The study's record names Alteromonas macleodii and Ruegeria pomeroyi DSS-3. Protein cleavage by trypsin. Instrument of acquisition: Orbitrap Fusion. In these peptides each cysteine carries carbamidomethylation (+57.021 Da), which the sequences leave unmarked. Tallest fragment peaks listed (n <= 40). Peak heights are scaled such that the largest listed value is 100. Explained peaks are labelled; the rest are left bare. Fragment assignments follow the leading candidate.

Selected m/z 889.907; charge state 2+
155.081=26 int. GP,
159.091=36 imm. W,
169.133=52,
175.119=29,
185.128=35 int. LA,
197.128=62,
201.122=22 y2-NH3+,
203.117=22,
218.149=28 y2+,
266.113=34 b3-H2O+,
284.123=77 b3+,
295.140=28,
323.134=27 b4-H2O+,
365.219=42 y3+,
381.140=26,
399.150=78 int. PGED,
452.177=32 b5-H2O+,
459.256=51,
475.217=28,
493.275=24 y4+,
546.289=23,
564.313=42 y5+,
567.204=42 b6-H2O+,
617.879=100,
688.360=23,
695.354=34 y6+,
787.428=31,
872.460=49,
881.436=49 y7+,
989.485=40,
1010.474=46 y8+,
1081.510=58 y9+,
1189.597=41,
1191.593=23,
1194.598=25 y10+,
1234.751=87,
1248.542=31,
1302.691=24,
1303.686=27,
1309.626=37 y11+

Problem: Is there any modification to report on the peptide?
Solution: Negative.

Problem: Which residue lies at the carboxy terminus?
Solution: K, lysine.

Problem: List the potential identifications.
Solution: EGPGEDLAEWMAQFAK
ID confidence: 99%

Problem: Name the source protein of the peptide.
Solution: Uncharacterized protein (SPO1037, Q5LUL7, Ruegeria pomeroyi), residues 113 to 128.